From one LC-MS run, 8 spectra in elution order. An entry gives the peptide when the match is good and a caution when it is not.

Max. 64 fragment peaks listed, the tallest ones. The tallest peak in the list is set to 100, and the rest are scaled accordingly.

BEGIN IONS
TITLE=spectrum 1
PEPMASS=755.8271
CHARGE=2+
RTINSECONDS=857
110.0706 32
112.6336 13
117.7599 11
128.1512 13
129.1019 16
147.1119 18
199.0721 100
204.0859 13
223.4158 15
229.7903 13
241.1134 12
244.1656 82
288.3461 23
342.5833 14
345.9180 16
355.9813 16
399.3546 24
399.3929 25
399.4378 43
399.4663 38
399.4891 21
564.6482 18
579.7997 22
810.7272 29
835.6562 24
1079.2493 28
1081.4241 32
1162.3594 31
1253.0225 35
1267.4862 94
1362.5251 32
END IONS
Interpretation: GQPC[Carbamidomethyl]RPC[Carbamidomethyl]NC[Carbamidomethyl]HPK
Confidence in the match: 0.60
Matched peaks: 110.0706 immonium H | 129.1019 y1-18 | 147.1119 y1 | 244.1656 y2 | 1267.4862 b10

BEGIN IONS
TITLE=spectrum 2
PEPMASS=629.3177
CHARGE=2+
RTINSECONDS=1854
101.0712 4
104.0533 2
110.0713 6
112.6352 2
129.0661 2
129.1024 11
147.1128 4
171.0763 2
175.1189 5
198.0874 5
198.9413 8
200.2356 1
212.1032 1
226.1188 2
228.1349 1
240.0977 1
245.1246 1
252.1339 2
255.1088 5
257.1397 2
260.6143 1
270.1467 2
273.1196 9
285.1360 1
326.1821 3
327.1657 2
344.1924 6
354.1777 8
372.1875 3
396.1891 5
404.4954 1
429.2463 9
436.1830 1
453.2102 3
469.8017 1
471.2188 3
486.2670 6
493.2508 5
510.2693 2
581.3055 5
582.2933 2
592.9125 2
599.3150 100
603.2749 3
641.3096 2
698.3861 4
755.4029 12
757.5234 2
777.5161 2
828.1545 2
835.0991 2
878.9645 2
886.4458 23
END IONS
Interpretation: GSAGVMGVP[Oxidation]GPQGK
Confidence in the match: 0.99
Mods: oxidation on P9; Share of listed intensity explained: 77%; Protein: Putative collagen alpha-1(V) chain (A0A5K4FDX2)
Matched peaks: 101.0712 immonium Q | 104.0533 immonium M | 129.0661 internal AG | 129.1024 y1-18 | 147.1128 y1 | 171.0763 internal P[Oxidation]G | 198.0874 b3-18 | 226.1188 internal PQ | 228.1349 internal AGV | 245.1246 a4 | 255.1088 b4-18 | 270.1467 internal GVP[Oxidation] | 273.1196 b4 | 327.1657 internal GVP[Oxidation]G | 344.1924 a5 | 354.1777 b5-18 | 372.1875 b5 | 396.1891 internal P[Oxidation]GPQ | 429.2463 y4 | 453.2102 internal P[Oxidation]GPQG | 486.2670 y5 | 582.2933 y6-17 | 599.3150 y6 | 641.3096 b8-18 | 698.3861 y7 | 755.4029 y8 | 886.4458 y9

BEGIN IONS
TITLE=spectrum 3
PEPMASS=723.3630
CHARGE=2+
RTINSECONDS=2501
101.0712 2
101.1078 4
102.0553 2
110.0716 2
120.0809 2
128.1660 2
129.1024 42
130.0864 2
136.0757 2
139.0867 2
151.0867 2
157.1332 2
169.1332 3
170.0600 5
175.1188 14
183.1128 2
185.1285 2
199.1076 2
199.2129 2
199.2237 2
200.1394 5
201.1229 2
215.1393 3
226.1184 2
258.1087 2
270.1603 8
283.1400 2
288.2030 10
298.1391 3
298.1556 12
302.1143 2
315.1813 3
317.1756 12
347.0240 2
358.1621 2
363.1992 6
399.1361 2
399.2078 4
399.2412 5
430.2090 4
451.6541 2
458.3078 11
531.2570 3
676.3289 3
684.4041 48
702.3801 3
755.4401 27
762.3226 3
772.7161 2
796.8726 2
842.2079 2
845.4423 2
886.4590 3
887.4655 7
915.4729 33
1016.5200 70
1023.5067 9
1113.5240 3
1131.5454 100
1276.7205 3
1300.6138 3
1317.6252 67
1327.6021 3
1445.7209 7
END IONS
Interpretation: KWDTC[Carbamidomethyl]APEAVLR
Confidence in the match: 0.99
Mods: carbamidomethylation on C5; Share of listed intensity explained: 70%; Protein: 3'(2'),5'-bisphosphate nucleotidase 1 (G4V7H0)
Matched peaks: 101.1078 a1 | 102.0553 immonium E | 175.1188 y1 | 288.2030 y2 | 298.1391 internal APE | 298.1556 b2-17 | 302.1143 internal WD | 315.1813 b2 | 430.2090 b3 | 458.3078 y4 | 531.2570 b4 | 684.4041 y6 | 755.4401 y7 | 762.3226 b6 | 915.4729 y8 | 1016.5200 y9 | 1131.5454 y10 | 1317.6252 y11 | 1445.7209 precursor
Probable second peptide in the scan: IEDVTPIPTDSTR (2+), giving 358.1621 b3 | 363.1992 y3 | 676.3289 y6 | 886.4590 y8

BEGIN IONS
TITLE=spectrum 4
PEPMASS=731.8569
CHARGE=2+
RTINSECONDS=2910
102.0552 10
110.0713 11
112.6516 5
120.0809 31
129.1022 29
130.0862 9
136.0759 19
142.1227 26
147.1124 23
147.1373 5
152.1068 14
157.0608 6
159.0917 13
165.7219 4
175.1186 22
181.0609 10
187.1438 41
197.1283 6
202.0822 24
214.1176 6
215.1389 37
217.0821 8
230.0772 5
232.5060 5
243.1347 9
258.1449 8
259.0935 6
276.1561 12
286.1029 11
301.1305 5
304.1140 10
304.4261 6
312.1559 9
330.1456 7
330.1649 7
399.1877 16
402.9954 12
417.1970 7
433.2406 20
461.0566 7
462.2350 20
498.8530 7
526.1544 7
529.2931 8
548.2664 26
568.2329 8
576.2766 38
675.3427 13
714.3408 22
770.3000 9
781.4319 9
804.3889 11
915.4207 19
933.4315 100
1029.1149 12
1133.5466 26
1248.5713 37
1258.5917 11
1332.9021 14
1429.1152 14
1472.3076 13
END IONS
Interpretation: LTDSIEEVNWEK
Confidence in the match: 0.99
Mods: none; Share of listed intensity explained: 58%; Protein: Coiled-coil domain-containing protein 142 (A0A3Q0KSN0)
Matched peaks: 102.0552 immonium E | 129.1022 y1-18 | 130.0862 y1-17 | 147.1124 y1 | 159.0917 immonium W | 187.1438 a2 | 197.1283 b2-18 | 214.1176 internal VN | 215.1389 b2 | 217.0821 internal TD | 243.1347 internal IE | 258.1449 y2-18 | 259.0935 internal EE | 276.1561 y2 | 286.1029 internal TDS-18 | 301.1305 internal NW | 304.1140 internal TDS | 312.1559 b3-18 | 330.1649 b3 | 399.1877 b4-18 | 417.1970 b4 | 462.2350 y3 | 576.2766 y4 | 675.3427 y5 | 804.3889 y6 | 915.4207 y7-18 | 933.4315 y7 | 1133.5466 y9 | 1248.5713 y10

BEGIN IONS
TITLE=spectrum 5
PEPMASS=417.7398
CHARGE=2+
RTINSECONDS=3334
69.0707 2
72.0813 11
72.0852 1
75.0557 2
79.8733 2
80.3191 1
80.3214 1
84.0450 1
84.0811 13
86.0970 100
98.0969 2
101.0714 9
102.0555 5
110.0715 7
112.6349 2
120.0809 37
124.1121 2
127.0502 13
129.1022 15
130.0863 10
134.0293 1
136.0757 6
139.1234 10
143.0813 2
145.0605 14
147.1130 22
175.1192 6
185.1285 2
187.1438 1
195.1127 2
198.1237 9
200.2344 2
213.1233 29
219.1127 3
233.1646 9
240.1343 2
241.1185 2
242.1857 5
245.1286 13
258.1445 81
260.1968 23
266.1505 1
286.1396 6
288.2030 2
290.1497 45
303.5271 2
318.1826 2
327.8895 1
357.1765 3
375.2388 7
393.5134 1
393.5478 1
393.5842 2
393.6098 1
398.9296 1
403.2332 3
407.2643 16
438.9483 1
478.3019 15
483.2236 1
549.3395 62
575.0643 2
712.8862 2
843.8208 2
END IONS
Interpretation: NELAFIK
Confidence in the match: 0.70
Not ruled out: NEIFALK (confidence 0.10)
Another sequence also explains some of the peaks.
Matched peaks for the first candidate: 84.0450 immonium E-18 | 84.0811 immonium K-17 | 86.0970 immonium L/I | 102.0555 immonium E | 120.0809 immonium F | 129.1022 y1-18 | 130.0863 y1-17 | 147.1130 y1 | 242.1857 y2-18 | 260.1968 y2 | 357.1765 b3 | 407.2643 y3 | 478.3019 y4

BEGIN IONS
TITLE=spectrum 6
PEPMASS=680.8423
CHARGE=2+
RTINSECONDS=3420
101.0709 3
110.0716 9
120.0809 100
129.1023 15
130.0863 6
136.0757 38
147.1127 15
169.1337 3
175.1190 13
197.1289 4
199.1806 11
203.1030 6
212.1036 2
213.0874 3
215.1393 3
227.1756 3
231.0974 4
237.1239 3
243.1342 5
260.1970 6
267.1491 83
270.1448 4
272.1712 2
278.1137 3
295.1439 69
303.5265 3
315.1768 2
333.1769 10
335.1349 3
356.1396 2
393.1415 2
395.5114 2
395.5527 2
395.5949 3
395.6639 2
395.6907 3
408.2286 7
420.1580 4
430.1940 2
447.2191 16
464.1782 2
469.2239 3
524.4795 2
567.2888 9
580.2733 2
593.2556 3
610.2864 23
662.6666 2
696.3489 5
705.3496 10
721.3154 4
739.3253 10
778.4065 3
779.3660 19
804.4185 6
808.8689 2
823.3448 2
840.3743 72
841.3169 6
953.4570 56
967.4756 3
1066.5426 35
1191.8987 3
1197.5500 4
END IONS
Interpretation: FFIITEYNGEK
Confidence in the match: 0.99
Mods: none; Share of listed intensity explained: 80%; Protein: Ras-associating domain-containing protein (A0A3Q0KQU8)
Matched peaks: 120.0809 immonium F | 129.1023 y1-18 | 130.0863 y1-17 | 136.0757 immonium Y | 147.1127 y1 | 197.1289 internal IT-18 | 199.1806 internal II-28 | 203.1030 internal TE-28 | 213.0874 internal TE-18 | 215.1393 internal IT | 227.1756 internal II | 231.0974 internal TE | 267.1491 a2 | 278.1137 internal YN | 295.1439 b2 | 333.1769 y3 | 335.1349 internal YNG | 408.2286 b3 | 430.1940 y4-17 | 447.2191 y4 | 464.1782 internal EYNG | 593.2556 y5-17 | 610.2864 y5 | 721.3154 y6-18 | 739.3253 y6 | 823.3448 y7-17 | 840.3743 y7 | 953.4570 y8 | 1066.5426 y9 | 1197.5500 b10-17

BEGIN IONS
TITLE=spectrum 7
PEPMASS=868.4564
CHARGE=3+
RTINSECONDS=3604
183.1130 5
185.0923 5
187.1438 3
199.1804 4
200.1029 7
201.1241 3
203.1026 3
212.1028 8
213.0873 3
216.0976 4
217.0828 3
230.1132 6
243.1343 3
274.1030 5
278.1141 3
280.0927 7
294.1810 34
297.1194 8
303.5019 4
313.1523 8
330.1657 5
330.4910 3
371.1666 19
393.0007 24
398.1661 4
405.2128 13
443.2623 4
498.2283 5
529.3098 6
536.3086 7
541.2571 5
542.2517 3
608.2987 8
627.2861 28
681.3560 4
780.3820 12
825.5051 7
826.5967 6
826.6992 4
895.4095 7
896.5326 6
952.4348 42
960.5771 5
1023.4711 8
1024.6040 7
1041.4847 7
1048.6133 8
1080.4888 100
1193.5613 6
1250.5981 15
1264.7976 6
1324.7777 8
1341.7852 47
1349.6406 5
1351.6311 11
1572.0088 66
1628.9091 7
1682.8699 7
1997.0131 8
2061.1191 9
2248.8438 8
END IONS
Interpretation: LIEKDLIAAGLSEGIGAGDTATTGSSR
Confidence in the match: 0.90
Mods: none; Share of listed intensity explained: 35%
Matched peaks: 199.1804 a2 | 200.1029 internal AAG | 274.1030 internal SEG | 330.1657 internal LSE | 608.2987 y6 | 780.3820 y8 | 825.5051 b7 | 895.4095 y9 | 896.5326 b8 | 952.4348 y10 | 1023.4711 y11 | 1024.6040 b10 | 1080.4888 y12 | 1193.5613 y13 | 1250.5981 y14

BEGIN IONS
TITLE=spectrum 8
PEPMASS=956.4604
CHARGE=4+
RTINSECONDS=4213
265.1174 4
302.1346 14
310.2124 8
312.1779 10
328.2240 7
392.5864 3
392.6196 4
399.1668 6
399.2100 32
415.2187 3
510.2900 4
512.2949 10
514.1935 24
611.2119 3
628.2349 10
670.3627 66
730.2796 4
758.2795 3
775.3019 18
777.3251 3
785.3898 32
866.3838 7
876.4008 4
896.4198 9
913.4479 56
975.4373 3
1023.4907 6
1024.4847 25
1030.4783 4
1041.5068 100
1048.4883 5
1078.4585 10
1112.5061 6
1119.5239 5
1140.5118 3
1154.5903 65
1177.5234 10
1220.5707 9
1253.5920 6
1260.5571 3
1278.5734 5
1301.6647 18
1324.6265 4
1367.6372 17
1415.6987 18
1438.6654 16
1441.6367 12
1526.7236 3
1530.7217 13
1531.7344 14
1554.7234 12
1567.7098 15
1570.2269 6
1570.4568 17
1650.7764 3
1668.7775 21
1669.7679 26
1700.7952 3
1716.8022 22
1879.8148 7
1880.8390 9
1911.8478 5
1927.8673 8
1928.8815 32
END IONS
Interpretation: LLTEAFTC[Carbamidomethyl]RPDVTYLNPDWDNFIQQDGTISHR
Confidence in the match: 0.90
Mods: carbamidomethylation on C8; Share of listed intensity explained: 70%; Protein: Putative platelet-activating factor acetylhydrolase ib (A0A3Q0KHP9)
Matched peaks: 265.1174 internal TY | 302.1346 internal TEA | 310.2124 b3-18 | 312.1779 y2 | 328.2240 b3 | 399.1668 internal PDW | 399.2100 y3 | 415.2187 internal LTEA | 510.2900 b5-18 | 512.2949 y4 | 514.1935 internal PDWD | 628.2349 internal PDWDN | 670.3627 y6 | 775.3019 internal PDWDNF | 785.3898 y7 | 896.4198 y8-17 | 913.4479 y8 | 1023.4907 y9-18 | 1024.4847 y9-17 | 1041.5068 y9 | 1154.5903 y10 | 1301.6647 y11 | 1415.6987 y12 | 1530.7217 y13 | 1531.7344 y13 M+1 | 1650.7764 b14-17 | 1716.8022 y14 | 1911.8478 y16-17 | 1928.8815 y16

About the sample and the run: Sample from Schistosoma mansoni. Conditions of this sample: material: esophageal fragment; time: adult, 45 days after mouse infection. The protease used was trypsin.